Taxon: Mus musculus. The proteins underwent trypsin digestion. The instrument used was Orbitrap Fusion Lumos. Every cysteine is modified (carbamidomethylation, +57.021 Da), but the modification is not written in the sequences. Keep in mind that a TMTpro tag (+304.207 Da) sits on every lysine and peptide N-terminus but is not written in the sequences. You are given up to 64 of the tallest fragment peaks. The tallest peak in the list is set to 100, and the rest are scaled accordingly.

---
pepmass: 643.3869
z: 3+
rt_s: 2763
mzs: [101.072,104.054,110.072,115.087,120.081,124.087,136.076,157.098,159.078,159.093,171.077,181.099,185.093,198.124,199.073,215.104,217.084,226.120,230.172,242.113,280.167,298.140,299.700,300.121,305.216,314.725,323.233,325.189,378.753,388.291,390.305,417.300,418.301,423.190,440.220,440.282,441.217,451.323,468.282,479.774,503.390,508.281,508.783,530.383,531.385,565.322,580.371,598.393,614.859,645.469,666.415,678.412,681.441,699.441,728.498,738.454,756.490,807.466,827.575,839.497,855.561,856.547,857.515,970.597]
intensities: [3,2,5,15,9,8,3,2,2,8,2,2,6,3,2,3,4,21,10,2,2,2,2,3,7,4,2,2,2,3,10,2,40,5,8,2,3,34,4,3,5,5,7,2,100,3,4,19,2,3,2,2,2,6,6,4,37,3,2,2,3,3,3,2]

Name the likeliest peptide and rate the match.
{"LLPQVDTTGTFK": "99%"}

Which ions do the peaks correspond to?
101.072,imm Q
120.081,imm F
159.078,internal TG
198.124,internal PQ-CO
199.073,internal DT-H2O
215.104,internal VD
217.084,internal DT
226.120,internal PQ
299.700,y(2)++
305.216,cleaved tag
325.189,internal PQV
390.305,a(1)
418.301,b(1)
440.220,internal PQVD
451.323,y(1)
503.390,a(2)
531.385,b(2)
598.393,y(2)
699.441,y(3)
728.498,a(4)
738.454,y(4)-H2O
756.490,b(4)
827.575,a(5)
839.497,y(5)-H2O
855.561,b(5)
857.515,y(5)
970.597,b(6)

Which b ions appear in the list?
b1, b2, b4, b5 and b6.

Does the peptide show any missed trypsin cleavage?
Missed cleavages: none.

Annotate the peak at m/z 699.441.
The ion y(3) accounts for m/z 699.441: the last 3 residues (TFK), charge 1+.